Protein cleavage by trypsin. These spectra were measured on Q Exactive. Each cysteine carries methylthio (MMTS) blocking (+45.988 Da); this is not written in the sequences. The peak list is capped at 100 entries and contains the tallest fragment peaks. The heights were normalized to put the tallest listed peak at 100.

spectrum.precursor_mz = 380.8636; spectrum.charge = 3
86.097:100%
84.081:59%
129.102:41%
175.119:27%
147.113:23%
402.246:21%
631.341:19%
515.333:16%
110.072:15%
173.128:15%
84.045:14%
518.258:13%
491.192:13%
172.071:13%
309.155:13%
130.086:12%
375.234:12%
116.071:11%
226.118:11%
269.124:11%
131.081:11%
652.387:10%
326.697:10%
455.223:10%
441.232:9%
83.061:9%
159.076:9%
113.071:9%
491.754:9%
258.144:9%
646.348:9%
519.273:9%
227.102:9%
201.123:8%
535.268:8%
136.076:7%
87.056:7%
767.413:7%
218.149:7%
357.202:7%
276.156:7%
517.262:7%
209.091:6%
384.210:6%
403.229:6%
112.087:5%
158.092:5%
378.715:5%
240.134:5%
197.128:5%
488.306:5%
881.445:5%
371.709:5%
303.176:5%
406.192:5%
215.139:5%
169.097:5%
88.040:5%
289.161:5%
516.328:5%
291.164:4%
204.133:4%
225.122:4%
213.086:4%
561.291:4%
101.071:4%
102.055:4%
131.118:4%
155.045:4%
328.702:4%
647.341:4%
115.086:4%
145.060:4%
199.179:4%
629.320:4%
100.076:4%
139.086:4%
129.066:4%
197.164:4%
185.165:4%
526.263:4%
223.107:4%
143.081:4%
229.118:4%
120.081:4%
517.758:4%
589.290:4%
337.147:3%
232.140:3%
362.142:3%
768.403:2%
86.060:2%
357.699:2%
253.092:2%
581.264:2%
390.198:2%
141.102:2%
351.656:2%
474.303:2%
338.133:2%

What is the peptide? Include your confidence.
ASTNDHILNR
ID confidence: confident

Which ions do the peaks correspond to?
86.10 = L/I immonium, 87.06 = N immonium, 88.04 = D immonium, 110.07 = H immonium, 112.09 = R-NH3 immonium, 131.08 = a2, 158.09 = y1-NH3, 159.08 = b2, 175.12 = y1, 289.16 = y2, 326.70 = y5 2+, 384.21 = y6 2+, 402.25 = y3, 441.23 = y7 2+, 491.75 = y8 2+, 515.33 = y4, 526.26 = y9-H2O 2+, 535.27 = y9 2+, 652.39 = y5, 767.41 = y6, 881.45 = y7

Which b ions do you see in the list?
b2.

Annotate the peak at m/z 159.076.
m/z 159.076, ion b2, the first 2 residues (AS), charge 1+.

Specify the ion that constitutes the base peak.
The peak at m/z 86.097 is the ion L/I immonium, which here means the immonium ion of leucine or isoleucine.